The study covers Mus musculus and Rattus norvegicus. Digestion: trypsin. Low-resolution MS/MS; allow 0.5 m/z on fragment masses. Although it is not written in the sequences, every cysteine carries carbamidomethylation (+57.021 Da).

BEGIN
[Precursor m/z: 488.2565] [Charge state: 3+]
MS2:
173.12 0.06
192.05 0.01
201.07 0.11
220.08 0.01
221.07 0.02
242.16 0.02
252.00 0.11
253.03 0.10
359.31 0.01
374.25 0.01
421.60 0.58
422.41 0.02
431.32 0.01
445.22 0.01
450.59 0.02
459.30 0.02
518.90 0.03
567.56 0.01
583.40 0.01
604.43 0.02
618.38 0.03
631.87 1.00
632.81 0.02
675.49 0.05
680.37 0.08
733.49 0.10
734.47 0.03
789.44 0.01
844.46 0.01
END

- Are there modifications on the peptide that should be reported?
  No, nothing to report.

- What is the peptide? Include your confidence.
  LSPEYKQNEINK
Probability correct: 99%

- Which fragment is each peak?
  m/z 252.00: y4++
m/z 518.90: y8++
m/z 631.87: y10++
m/z 421.60: y10+++
m/z 675.49: y11++
m/z 201.07: b2
m/z 173.12: a2

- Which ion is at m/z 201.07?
  The signal at m/z 201.07 is annotated b2: the first 2 residues (LS), charge 1+.

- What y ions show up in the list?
  y4, y8, y10 and y11.

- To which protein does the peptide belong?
  Gap junction beta-1 protein (Gjb1, P28230, Mus musculus), residues 239 to 250.

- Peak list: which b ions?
  b2.